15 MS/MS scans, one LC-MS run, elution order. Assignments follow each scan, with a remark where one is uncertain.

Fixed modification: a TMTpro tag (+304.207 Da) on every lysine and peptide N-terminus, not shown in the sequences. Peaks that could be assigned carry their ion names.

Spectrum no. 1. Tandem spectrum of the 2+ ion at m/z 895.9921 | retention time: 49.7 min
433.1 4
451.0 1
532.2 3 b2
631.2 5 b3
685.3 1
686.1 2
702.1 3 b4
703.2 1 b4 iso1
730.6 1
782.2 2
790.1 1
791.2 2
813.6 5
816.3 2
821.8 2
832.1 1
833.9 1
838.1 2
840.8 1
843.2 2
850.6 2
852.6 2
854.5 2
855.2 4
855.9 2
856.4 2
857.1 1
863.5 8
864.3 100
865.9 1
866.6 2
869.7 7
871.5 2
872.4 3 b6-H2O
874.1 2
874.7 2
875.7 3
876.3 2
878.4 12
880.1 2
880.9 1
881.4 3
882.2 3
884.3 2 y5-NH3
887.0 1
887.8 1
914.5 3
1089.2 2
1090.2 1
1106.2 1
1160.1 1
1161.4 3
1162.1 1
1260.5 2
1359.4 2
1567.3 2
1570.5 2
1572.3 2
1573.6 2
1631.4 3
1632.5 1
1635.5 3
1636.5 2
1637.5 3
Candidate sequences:
- QVVASTSESM(ox)K (confidence 90%)

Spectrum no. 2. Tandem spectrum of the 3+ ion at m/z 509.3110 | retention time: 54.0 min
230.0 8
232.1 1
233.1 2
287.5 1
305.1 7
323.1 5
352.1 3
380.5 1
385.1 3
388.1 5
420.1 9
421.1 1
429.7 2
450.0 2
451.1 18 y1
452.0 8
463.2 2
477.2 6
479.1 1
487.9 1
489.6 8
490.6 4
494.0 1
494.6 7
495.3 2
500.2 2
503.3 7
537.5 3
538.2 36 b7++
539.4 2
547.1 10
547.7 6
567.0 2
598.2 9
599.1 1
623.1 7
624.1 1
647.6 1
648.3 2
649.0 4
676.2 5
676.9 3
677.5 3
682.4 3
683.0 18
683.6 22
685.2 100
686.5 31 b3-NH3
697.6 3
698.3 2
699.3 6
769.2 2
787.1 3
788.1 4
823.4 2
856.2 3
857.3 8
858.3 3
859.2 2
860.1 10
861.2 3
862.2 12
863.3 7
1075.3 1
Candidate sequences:
- IRETVGDK (confidence 70%)
- something unlisted (confidence 30%)

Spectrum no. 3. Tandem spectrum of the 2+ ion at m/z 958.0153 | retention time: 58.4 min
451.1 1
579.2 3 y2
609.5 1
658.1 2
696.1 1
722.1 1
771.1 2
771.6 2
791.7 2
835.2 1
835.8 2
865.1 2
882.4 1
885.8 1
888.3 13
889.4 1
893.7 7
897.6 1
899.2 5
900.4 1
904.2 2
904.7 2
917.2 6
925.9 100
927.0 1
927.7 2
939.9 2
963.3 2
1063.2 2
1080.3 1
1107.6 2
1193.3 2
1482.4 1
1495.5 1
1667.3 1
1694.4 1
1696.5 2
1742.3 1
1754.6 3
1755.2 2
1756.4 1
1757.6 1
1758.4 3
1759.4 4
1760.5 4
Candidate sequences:
- AM(ox)QALQPEM(ox)QK (confidence 90%)

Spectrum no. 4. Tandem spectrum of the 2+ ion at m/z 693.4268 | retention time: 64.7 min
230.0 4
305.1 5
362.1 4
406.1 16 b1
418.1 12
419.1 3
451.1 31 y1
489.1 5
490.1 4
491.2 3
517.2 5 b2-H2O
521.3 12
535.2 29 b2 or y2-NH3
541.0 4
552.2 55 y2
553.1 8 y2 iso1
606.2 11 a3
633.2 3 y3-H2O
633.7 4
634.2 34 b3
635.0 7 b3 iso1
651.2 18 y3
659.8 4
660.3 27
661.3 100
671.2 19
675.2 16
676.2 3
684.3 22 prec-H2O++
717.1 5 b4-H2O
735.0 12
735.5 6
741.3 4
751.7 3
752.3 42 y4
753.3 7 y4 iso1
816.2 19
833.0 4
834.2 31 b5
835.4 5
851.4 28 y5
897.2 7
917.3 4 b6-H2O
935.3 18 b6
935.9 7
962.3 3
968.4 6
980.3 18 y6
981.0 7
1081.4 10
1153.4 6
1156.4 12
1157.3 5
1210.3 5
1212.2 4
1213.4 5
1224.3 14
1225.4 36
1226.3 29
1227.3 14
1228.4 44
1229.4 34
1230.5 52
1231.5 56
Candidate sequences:
- TEVTVTK (confidence 99%)

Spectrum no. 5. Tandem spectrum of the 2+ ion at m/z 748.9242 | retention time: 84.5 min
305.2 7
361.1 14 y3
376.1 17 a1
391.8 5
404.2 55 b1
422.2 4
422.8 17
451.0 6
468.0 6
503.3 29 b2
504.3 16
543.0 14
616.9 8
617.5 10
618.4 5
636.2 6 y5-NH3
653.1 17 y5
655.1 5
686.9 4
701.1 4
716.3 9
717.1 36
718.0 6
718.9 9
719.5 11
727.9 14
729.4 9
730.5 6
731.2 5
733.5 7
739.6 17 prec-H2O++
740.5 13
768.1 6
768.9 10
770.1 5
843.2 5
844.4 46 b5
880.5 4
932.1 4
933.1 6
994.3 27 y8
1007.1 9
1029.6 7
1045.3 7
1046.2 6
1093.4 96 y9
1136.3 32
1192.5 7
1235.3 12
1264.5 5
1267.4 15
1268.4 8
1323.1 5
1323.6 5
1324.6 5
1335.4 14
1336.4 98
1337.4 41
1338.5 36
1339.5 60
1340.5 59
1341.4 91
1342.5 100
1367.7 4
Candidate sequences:
- VVNQVYEVSR (confidence 99%)

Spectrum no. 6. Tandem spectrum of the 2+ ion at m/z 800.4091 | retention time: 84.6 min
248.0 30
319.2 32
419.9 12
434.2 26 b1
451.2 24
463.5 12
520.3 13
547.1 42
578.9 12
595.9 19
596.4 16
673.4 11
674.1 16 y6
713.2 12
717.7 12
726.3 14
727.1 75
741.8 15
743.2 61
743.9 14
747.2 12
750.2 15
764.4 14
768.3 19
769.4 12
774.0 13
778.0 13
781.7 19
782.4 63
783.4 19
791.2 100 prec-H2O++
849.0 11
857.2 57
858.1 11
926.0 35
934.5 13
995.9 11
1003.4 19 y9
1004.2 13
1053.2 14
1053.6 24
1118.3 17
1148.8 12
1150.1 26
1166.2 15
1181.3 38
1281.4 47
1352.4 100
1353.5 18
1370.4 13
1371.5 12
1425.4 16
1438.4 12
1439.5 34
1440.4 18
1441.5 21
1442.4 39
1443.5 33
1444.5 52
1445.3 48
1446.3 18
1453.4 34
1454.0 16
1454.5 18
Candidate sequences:
- EYTVELAEEGR (confidence 85%)
- something unlisted (confidence 15%)

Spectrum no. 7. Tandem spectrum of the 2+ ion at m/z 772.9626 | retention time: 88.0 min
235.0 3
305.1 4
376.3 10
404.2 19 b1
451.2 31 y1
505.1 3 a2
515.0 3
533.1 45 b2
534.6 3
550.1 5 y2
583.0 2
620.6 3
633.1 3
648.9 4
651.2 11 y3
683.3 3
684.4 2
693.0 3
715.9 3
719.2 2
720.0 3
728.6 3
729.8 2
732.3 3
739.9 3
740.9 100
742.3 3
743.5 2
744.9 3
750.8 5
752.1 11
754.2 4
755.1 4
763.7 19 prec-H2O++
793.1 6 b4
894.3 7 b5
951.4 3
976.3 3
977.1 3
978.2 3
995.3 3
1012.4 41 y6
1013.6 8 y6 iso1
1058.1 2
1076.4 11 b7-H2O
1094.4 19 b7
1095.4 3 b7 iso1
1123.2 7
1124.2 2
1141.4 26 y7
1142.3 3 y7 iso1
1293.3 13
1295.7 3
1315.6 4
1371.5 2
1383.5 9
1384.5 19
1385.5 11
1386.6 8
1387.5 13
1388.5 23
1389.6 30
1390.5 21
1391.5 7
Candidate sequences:
- VEPYTTVK (confidence 99%)

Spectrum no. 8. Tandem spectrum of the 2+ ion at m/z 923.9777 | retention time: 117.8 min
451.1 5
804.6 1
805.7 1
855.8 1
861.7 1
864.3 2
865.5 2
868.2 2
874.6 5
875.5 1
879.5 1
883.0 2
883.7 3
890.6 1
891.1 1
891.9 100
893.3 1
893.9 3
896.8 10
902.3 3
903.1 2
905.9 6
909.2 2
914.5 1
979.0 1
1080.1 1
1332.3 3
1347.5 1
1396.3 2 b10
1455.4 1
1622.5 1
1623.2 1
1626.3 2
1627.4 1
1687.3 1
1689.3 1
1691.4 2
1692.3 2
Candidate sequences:
- SSM(ox)IEVLNSDYIR (confidence 90%)

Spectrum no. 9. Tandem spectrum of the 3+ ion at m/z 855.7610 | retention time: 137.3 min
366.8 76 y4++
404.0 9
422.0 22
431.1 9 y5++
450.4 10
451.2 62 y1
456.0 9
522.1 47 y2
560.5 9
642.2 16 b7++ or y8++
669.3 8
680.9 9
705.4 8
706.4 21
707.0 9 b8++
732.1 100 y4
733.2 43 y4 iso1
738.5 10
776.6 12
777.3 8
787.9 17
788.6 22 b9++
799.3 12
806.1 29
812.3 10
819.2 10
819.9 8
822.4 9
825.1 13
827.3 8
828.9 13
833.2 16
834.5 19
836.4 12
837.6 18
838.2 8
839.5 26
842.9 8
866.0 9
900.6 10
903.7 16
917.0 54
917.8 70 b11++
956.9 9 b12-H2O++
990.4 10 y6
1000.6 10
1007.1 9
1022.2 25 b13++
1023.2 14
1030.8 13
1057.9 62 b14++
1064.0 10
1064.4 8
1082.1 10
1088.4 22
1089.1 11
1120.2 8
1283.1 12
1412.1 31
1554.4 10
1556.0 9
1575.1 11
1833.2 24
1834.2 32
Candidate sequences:
- NVYEM(ox)YYEYEEPIAK (confidence 99%)

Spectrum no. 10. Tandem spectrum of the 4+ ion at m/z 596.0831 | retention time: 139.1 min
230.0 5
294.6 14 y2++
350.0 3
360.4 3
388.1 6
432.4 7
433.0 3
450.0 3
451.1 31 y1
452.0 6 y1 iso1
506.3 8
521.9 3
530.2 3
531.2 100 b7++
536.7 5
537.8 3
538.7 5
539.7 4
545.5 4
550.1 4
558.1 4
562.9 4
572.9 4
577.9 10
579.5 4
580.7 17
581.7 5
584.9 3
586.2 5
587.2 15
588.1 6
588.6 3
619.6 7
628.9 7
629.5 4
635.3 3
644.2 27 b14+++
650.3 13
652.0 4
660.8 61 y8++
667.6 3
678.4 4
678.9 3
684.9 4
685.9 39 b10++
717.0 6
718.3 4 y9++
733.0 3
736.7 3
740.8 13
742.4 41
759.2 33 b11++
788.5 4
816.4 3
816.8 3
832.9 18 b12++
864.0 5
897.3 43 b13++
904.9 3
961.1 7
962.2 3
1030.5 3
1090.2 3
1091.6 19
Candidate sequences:
- AAVRDEDPVLFFEHK (confidence 99%)

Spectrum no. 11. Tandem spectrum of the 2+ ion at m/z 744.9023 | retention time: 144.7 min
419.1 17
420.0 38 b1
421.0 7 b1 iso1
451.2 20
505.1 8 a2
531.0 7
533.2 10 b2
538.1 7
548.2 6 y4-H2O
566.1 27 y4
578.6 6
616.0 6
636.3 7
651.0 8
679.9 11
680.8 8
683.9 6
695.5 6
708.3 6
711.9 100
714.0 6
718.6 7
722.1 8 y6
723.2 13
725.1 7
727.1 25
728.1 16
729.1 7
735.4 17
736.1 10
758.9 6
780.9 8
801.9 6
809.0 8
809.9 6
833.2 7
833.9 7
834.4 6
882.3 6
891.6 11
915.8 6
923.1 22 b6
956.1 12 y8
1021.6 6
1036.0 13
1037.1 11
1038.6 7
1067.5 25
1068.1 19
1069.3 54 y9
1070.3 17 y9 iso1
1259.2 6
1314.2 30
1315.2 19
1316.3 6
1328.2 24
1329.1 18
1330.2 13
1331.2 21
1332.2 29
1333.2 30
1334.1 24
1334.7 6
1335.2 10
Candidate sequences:
- DIFSGVIYDR (confidence 98%)

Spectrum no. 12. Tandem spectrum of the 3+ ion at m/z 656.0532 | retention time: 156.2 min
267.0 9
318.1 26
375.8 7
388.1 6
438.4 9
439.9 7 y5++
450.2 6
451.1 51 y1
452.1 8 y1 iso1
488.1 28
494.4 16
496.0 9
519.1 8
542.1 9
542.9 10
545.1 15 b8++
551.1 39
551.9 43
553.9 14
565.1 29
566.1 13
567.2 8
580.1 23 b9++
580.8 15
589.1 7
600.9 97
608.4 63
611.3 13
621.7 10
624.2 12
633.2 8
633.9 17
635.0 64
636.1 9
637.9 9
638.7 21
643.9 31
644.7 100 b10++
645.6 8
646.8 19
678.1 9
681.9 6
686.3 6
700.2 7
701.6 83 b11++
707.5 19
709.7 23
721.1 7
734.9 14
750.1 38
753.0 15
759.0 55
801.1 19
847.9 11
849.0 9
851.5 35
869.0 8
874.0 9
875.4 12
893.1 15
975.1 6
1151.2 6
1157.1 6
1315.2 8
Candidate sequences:
- NISGEAVLAELNK (confidence 95%)

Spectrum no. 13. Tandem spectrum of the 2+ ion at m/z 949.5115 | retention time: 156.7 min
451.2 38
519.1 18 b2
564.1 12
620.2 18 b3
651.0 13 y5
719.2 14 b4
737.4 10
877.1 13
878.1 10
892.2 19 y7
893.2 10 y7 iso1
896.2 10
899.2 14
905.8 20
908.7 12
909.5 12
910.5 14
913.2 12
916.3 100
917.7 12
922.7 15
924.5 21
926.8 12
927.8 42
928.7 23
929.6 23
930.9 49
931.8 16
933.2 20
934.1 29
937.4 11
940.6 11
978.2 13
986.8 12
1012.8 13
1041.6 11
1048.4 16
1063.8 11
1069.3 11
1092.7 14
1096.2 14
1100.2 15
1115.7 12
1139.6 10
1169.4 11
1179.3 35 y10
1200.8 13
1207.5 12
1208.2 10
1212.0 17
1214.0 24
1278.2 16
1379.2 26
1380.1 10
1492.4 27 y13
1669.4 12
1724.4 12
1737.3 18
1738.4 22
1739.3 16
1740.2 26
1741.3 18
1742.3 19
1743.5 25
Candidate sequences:
- TLTVSAEQLFAEER (confidence 90%)

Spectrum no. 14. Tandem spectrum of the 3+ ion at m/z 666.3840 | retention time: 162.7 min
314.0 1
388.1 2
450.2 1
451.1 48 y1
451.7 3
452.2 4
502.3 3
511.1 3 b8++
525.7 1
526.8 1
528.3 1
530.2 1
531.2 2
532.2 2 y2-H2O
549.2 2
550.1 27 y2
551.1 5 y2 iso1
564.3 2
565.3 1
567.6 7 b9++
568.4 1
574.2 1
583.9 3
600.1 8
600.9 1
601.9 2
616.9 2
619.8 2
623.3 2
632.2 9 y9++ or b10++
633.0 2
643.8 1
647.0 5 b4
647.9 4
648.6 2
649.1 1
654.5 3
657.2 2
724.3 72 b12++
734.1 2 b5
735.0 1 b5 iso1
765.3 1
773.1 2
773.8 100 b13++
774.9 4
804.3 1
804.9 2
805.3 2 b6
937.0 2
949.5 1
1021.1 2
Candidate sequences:
- GEGVSASELEALVK (confidence 90%)

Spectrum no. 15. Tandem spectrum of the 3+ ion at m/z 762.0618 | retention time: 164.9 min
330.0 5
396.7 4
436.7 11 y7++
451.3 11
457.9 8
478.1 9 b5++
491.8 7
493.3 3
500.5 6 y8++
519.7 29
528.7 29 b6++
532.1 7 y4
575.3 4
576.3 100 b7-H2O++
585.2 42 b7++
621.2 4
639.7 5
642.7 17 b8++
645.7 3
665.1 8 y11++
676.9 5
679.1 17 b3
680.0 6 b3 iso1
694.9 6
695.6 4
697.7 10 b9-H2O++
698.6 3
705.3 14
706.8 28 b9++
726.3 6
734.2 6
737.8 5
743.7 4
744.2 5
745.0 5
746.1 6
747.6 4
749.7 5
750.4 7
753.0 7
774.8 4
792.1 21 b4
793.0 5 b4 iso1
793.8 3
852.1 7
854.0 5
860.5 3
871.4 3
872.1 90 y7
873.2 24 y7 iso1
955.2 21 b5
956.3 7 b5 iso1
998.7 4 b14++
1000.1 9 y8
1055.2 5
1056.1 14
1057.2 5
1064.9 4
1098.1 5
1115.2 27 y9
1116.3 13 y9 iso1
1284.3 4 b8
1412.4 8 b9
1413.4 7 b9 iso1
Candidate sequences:
- QFVLYTLDQPENDELR (confidence 90%)

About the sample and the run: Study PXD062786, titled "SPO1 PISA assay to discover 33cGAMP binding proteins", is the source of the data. The sample is from Bacillus phage SPO1. The study asks which proteins in Bacillus phage SPO1-infected cell lysate bind the bacterial immune signal 3′3′-cGAMP, as part of discovering the anti-CBASS protein Acb4. Lysates were incubated with buffer, 3′3′-cGAMP or 3′3′-cGG, heated across a temperature gradient, and the soluble proteins were compared by TMT-multiplexed proteome integral solubility alteration (PISA) proteomics. Recorded for this sample: material: phage-infected cell lysate; extract: soluble protein after heat treatment (PISA); multiplexed conditions: buffer control, 3′3′-cGAMP 200 µM, 3′3′-cGG 200 µM; heat gradient 48–58 °C. Protein cleavage by trypsin. Which instrument and fragmentation? Orbitrap Eclipse and CID. Expect fragment mass errors of up to 0.5 m/z.